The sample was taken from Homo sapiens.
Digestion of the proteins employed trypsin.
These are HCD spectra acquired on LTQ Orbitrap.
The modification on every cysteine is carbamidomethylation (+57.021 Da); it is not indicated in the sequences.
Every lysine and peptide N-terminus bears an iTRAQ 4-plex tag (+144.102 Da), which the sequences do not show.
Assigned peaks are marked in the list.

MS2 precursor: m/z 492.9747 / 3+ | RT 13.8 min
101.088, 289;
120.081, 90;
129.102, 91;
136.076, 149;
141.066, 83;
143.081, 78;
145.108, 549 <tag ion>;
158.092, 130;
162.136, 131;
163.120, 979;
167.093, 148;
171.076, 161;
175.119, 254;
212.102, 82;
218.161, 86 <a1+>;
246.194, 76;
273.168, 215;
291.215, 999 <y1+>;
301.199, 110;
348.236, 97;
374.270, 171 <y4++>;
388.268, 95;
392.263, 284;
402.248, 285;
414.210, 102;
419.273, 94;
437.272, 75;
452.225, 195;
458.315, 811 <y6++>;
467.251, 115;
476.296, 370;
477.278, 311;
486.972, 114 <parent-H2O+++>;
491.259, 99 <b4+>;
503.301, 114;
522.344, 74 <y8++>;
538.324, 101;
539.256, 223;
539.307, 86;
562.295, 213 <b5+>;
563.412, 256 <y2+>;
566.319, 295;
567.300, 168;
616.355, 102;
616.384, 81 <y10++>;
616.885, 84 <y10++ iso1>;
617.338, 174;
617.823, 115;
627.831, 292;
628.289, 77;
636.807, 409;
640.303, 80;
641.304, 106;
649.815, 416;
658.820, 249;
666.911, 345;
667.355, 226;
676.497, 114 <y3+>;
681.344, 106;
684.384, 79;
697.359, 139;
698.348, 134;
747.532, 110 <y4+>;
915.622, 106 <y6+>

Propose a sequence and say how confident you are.
* TSTGAPAAIKK	firm, 99%

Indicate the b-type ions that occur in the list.
b4 and b5.

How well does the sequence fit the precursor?
Compared with the calculated m/z (492.9752), the error amounts to -1.0 ppm.